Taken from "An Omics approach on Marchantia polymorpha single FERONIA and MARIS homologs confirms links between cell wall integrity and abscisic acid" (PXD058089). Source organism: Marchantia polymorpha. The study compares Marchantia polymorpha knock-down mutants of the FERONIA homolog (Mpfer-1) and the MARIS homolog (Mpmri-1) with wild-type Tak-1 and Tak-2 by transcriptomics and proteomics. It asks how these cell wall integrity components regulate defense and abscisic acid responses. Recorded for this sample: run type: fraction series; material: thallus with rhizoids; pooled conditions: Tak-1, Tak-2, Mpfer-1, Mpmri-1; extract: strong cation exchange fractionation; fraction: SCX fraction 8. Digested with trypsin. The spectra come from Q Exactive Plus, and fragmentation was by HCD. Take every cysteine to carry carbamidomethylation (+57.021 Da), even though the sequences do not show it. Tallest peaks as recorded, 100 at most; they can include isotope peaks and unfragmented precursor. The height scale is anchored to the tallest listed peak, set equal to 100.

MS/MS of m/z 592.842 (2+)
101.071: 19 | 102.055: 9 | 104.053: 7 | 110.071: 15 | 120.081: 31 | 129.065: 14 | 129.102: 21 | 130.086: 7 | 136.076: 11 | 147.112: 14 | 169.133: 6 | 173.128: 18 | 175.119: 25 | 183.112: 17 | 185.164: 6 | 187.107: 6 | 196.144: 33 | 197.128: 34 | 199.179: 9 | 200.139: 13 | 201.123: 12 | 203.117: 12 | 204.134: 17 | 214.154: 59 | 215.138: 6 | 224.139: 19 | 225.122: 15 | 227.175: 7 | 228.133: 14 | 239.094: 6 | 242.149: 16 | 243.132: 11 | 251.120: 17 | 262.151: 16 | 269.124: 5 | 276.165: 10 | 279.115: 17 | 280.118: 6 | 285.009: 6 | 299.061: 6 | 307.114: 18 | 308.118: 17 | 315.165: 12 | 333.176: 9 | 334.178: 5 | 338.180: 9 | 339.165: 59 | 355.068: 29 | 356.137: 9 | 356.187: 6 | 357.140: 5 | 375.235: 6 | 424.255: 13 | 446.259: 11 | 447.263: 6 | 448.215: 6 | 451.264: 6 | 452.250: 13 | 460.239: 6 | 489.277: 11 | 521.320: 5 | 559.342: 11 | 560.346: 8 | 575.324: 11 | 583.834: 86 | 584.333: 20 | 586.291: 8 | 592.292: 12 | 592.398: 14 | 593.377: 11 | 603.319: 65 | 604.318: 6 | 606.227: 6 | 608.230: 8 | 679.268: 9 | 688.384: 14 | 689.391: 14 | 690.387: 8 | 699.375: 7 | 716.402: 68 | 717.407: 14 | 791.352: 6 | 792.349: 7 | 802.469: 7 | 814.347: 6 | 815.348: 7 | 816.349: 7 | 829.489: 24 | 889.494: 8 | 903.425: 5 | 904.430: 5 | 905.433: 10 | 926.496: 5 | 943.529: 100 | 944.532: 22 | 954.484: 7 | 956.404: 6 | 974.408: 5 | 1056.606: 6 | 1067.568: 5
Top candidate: QINLLNNVTR
Estimated probability: 99%
Modified residues: none
Formula: C50H89N17O16
Calculated monoisotopic mass: 1183.6673 Da
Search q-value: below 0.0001
Precursor neutral mass: 1183.669 Da
Order taken from the database: none
Matched peaks:
* 101.071 = a1
* 173.128 = int(VT-28)
* 175.119 = y1
* 183.112 = int(VT-18)
* 199.179 = int(LL-28)
* 200.139 = int(IN-28)
* 201.123 = int(VT)
* 214.154 = a2
* 224.139 = b2-18
* 225.122 = b2-17
* 227.175 = int(LL)
* 228.133 = int(IN)
* 242.149 = b2
* 276.165 = y2
* 315.165 = int(NVT)
* 338.180 = b3-18
* 339.165 = b3-17
* 356.187 = b3
* 375.235 = y3
* 451.264 = b4-18
* 452.250 = b4-17
* 489.277 = y4
* 583.834 = precursor-18^2
* 584.333 = precursor-18^2 M+1
* 586.291 = y5-17
* 603.319 = y5
* 604.318 = y5 M+1
* 699.375 = y6-17
* 716.402 = y6
* 717.407 = y6 M+1
* 829.489 = y7
* 926.496 = y8-17
* 943.529 = y8
* 944.532 = y8 M+1
* 1056.606 = y9
Probably co-isolated: MSHVSTGGGASLELLEGK [z=3] - y1 147.112, y2 204.134, y3 333.176, b3 356.137, y4 446.259, y5 559.342, y6 688.384, b9 814.347